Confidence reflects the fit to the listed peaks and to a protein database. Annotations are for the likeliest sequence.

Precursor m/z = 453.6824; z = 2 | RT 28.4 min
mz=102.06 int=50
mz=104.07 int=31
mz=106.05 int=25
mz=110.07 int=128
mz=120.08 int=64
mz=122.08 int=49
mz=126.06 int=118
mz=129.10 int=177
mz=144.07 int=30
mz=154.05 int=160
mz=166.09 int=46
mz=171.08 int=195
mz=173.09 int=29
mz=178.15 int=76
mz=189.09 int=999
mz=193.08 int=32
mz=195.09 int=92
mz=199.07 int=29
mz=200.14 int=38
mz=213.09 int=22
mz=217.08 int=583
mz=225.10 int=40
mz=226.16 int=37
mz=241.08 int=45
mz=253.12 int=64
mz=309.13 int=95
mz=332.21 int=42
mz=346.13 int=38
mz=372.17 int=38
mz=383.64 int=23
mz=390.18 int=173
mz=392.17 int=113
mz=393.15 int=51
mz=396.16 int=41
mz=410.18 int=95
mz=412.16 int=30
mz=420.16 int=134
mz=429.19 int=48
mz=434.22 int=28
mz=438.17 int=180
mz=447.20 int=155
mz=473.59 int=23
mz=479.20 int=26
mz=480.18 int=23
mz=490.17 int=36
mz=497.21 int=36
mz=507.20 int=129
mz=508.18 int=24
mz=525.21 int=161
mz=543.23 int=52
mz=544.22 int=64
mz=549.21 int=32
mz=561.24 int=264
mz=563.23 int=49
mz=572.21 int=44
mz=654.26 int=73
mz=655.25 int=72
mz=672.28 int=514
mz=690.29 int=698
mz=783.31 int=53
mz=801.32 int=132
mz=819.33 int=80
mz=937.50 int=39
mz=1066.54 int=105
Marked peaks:
189.09  a2
690.29  y6
217.08  b2
672.28  y6-H2O
561.24  y5
438.17  internal ENGH
390.18  y3
447.20  y4
801.32  y7-H2O
110.07  imm(H)
309.13  internal NGH
195.09  internal GH
819.33  y7
120.08  imm(F)
544.22  y5-NH3
253.12  y2
543.23  y5-H2O
102.06  imm(E)
429.19  y4-H2O
166.09  y1
396.16  internal NGHS
225.10  internal HS
346.13  b3
372.17  y3-H2O
199.07  b2-H2O
Candidate: SEENGHSF
Match confidence: firm
Alternatives: none
Elemental formula: C37H51N11O16; Calculated mass: 905.3515 Da; Intensity explained: 65%; Backbone bonds with an ion: 7 of 7; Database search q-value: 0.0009; Observed mass: 905.350 Da

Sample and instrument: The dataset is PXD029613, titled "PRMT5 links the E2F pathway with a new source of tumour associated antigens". Source species: Homo sapiens. Sample conditions: strain: HCT116; material: colon cancer cells. Proteolytic digestion was not part of the sample preparation. Source instrument: Orbitrap Fusion Lumos.